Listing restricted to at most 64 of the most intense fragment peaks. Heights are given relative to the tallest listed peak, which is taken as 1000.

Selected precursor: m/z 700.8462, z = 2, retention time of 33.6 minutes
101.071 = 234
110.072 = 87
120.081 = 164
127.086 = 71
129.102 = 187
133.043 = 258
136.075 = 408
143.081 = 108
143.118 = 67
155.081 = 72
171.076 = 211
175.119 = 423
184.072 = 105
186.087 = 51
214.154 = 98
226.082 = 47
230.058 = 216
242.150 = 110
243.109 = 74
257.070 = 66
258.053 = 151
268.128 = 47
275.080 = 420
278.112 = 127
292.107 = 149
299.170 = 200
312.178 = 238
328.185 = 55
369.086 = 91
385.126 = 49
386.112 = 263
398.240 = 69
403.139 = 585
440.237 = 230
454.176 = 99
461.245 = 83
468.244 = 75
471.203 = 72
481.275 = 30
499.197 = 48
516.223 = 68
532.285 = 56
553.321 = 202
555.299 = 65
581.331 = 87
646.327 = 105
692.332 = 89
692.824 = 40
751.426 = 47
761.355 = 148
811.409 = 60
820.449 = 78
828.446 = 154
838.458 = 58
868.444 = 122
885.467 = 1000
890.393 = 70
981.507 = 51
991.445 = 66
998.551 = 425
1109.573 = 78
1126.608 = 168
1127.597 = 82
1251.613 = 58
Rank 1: C(cam)NQLGQFLQHR
Confidence in the match: almost certain
Modifications: carbamidomethylation on C1 | Monoisotopic mass: 1399.6779 Da | Precursor error: -0.0 ppm | Order not fixed by the main ion series: C1-N2, Q6-F7
Peaks accounted for: imm(Q) at 101.071, imm(H) at 110.072, imm(F) at 120.081, a1 at 133.043, y1 at 175.119, GQ internal at 186.087, QL-CO internal at 214.154, QL internal at 242.150, NQ internal at 243.109, b2-H2O at 257.070, b2-NH3 at 258.053, b2 at 275.080, QLG internal at 299.170, y2 at 312.178, b3-H2O at 385.126, b3-NH3 at 386.112, b3 at 403.139, y3 at 440.237, b4-NH3 at 499.197, b4 at 516.223, y4 at 553.321, y9-NH3^2 at 555.299, precursor-NH3^2 at 692.332, y6 at 828.446, y7-NH3 at 868.444, y7 at 885.467, y8 at 998.551, y9-NH3 at 1109.573, y9 at 1126.608

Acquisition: Taxon: Homo sapiens. Conditions of this sample: run type: fraction series; strain: MHCC97H; material: cells; health: hepatocellular carcinoma; method: Q Exactive, data-dependent LC-MS/MS. These are HCD spectra.